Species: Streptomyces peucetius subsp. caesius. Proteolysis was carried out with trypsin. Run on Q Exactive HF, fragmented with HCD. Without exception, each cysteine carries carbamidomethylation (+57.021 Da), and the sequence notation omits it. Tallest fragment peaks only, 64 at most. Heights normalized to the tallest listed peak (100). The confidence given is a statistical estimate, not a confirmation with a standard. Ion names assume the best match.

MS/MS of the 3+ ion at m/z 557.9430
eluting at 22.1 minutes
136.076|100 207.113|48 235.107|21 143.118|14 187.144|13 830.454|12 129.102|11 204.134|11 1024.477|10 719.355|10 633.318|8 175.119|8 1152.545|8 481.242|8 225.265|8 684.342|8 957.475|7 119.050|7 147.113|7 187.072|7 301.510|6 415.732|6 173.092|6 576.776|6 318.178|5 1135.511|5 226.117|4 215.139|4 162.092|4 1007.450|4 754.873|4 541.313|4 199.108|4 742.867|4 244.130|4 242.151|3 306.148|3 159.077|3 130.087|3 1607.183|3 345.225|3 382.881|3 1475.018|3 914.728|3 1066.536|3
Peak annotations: 147.113 is y1 +K, 204.134 is y2 +G, 318.178 is y3 +N, 481.242 is y4 +Y, 1024.477 is y9, 1152.545 is y10 +Q, 576.776 is y10++, 633.318 is y11++ +I, 719.355 is y13++ +AT, 754.873 is y14++ +A, 235.107 is b2 +YA, 306.148 is b3 +A, 129.102 is y1-H2O, 130.087 is y1-NH3, 1007.450 is y9-NH3, 1135.511 is y10-NH3, 207.113 is a2, 173.092 is AT internal, 187.144 is TI-CO internal, 215.139 is TI internal, 226.117 is AAT-H2O internal, 242.151 is IQ internal, 244.130 is AAT internal, 136.076 is imm Y
Assignment: YAATIQSQRGDYNGK
Probability correct: 0.99
Modifications: none | Elemental formula: C71H110N22O25 | Calculated mass: 1670.8012 Da | Error: +3.5 ppm | Matched intensity: 72% | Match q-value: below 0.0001 | Protein: Transcriptional regulator BldD (bldD, A0ABY6I274) | Residues: 106-120 | Taxon: Streptomyces peucetius | Order taken from the database: S7-D11